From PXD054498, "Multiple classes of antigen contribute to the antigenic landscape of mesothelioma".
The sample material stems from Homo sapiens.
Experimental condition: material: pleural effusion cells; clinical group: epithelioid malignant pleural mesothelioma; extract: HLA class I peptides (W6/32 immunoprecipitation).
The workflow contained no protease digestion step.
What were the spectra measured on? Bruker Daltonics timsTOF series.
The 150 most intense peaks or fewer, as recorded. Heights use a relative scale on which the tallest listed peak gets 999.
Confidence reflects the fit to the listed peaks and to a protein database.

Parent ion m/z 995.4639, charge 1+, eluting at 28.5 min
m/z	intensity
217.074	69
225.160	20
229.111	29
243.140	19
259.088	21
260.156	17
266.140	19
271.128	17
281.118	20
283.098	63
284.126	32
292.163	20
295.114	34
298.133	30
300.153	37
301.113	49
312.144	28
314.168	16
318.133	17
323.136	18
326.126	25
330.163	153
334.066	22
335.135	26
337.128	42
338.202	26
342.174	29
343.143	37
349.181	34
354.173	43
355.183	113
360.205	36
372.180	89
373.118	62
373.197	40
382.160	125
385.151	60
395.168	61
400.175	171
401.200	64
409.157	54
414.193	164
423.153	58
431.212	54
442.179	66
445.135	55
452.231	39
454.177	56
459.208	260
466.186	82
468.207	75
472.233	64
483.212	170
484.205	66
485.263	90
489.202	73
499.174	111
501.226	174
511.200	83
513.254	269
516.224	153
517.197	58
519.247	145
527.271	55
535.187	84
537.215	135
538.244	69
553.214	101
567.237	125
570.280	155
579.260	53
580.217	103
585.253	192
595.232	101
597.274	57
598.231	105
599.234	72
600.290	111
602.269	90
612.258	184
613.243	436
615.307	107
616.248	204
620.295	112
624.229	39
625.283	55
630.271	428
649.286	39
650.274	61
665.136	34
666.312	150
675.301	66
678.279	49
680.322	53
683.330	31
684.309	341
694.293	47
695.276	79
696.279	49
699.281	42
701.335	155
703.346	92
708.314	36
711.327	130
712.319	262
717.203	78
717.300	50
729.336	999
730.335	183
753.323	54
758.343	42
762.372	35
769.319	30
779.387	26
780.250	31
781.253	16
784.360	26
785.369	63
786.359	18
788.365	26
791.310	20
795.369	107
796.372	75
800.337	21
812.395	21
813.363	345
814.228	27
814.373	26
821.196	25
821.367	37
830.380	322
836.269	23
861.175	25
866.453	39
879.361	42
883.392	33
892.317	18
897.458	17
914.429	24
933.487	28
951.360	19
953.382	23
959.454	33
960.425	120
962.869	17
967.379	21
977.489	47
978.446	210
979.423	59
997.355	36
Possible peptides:
- SEIEGNVTF (almost certain, 99%)
Mods: none | Formula: C43H66N10O17 | Calculated monoisotopic mass: 994.4607 Da | Mass error: -4.1 ppm | Explained intensity: 43% | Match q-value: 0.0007 | Organism: Homo sapiens | Measured neutral mass: 994.457 Da
Fragment assignments: 217.074: b_2; 283.098: internal-EGN-H2O; 300.153: internal-IEG; 301.113: internal-EGN; 330.163: b_3; 372.180: internal-GNVT; 400.175: internal-EGNV; 414.193: internal-IEGN; 431.212: a_4; 459.208: b_4; 516.224: b_5; 519.247: y_5-H2O; 602.269: a_6; 612.258: b_6-H2O; 613.243: b_6-NH3; 630.271: b_6; 649.286: y_6-NH3; 666.312: y_6; 701.335: a_7; 711.327: b_7-H2O; 712.319: b_7-NH3; 729.336: b_7; 730.335: b_7 M+1; 762.372: y_7-NH3; 779.387: y_7; 813.363: b_8-NH3; 814.373: b_8-NH3 M+1; 830.380: b_8; 978.446: p-NH3